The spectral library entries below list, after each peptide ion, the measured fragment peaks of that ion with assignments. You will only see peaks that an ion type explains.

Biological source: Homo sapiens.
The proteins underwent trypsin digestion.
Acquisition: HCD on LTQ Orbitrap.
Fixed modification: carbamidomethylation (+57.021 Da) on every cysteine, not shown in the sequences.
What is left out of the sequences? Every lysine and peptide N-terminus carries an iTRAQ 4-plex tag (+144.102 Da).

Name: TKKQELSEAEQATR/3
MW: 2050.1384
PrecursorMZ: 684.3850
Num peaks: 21
112.086 11 imm. R-NH3
145.108 22 cleaved tag
158.092 11 y1-NH3
175.118 14 y1
347.203 9 y3
450.807 6 b4-H2O²⁺
457.251 7 y4-H2O
459.808 33 b4²⁺
475.261 28 y4
515.325 12 b5-H2O²⁺
524.329 71 b5²⁺
580.873 16 b6²⁺
604.304 9 y5
615.382 13 b7-H2O²⁺
675.341 26 y6
678.382 32 precursor-H2O³⁺
678.716 100 precursor-NH3³⁺
688.908 13 b8²⁺
724.426 12 b9²⁺
724.929 15 b9²⁺ 13C
891.412 9 y8
Chance of being right: 99%

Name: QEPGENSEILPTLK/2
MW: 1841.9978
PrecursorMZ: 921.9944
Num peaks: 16
145.109 53 cleaved tag
245.170 5 a1
273.167 20 b1
274.187 5 y1-NH3
284.123 5 internal EPG
291.214 89 y1
374.214 17 a2
398.167 7 internal PGEN
402.210 34 b2
404.299 59 y2
487.335 5 y3-H2O
505.346 10 y3
584.388 9 y4-H2O
602.399 100 y4
685.329 7 b5
715.488 19 y5
Chance of being right: 90%

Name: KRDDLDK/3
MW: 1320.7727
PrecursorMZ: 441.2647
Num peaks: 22
145.109 26 cleaved tag
209.156 3 b1²⁺
273.205 3 y1-H2O
274.188 3 y1-NH3
278.694 3 b2-NH3²⁺
287.207 9 b2²⁺
291.215 100 y1
336.207 15 b3-NH3²⁺
344.721 23 b3²⁺
388.233 5 y2-H2O
393.721 17 b4-NH3²⁺
402.233 75 b4²⁺
406.241 8 y2
435.258 7 precursor-H2O³⁺
435.589 14 precursor-NH3³⁺
458.777 4 b5²⁺
507.284 3 b6-H2O²⁺
507.778 3 b6-NH3²⁺
516.290 26 b6²⁺
519.325 28 y3
634.355 12 y4
749.377 3 y5
Chance of being right: 99%

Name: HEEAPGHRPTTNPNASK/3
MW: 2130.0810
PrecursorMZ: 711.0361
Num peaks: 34
110.071 25 imm. H
112.087 5 imm. R-NH3
155.081 6 internal PG
212.103 4 internal NP
282.171 14 b1
291.218 62 y1
360.241 8 y2-H2O
378.250 100 y2
411.214 27 b2
431.276 5 y3-H2O
448.241 6 internal PGHR
449.287 40 y3
512.261 8 a3
529.767 7 b8²⁺
530.271 9 b8²⁺ 13C
540.256 43 b3
546.303 5 y4-NH3
563.328 8 y4
611.292 47 b4
615.340 8 y10²⁺
642.371 5 y5-H2O
660.383 57 y5
683.870 8 y11²⁺
705.032 5 precursor-H2O³⁺
705.365 38 precursor-NH3³⁺
705.697 54 precursor-NH3³⁺ 13C
752.401 9 y13-NH3²⁺
760.907 57 y13²⁺
761.408 97 y13²⁺ 13C
774.420 5 y6
787.919 7 y14-NH3²⁺
796.426 24 y14²⁺
796.927 42 y14²⁺ 13C
860.943 8 y15²⁺
Chance of being right: 99%